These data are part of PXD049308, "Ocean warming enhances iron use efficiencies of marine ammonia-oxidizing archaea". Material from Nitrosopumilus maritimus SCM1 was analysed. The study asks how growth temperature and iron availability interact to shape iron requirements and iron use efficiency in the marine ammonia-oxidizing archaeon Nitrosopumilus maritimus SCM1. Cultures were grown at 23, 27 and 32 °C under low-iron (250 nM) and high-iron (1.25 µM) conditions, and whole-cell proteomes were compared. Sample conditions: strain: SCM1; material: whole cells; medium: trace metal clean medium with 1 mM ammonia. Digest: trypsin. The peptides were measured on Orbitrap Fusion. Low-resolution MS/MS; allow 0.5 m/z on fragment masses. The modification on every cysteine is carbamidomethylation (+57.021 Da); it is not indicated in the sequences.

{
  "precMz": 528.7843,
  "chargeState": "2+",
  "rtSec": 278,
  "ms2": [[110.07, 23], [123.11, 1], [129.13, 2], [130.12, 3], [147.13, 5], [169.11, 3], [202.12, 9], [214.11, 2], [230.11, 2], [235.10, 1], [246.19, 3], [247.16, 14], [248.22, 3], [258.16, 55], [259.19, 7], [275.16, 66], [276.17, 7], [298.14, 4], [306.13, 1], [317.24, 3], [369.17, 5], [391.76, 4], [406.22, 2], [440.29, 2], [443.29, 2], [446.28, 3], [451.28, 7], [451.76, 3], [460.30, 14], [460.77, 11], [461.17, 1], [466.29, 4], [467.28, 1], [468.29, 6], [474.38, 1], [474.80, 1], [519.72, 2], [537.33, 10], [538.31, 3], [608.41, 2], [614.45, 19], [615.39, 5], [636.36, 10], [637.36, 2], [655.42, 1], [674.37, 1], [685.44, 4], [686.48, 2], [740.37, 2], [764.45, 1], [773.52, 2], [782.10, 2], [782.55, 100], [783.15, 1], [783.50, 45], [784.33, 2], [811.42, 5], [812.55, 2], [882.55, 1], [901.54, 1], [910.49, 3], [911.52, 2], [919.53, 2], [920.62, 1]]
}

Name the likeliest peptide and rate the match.
HHPAPAEAVK 0.99

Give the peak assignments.
129.13	y_1-H2O+
130.12	y_1-NH3+
147.13	y_1+
246.19	y_2+
247.16	a_2+
275.16	b_2+
317.24	y_3+
391.76	y_8++
443.29	b_4+
446.28	y_4+
460.30	y_9++
614.45	y_6+
615.39	y_6+ iso1
685.44	y_7+
686.48	y_7+ iso1
740.37	b_7+
782.55	y_8+
811.42	b_8+
812.55	b_8+ iso1
910.49	b_9+
911.52	b_9+ iso1
919.53	y_9+
920.62	y_9+ iso1

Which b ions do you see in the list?
b2, b4, b7, b8 and b9.

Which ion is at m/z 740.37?
mz=740.37; ion=b_7+; description=the first 7 residues (HHPAPAE), charge 1+

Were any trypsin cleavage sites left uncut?
Missed cleavages: none.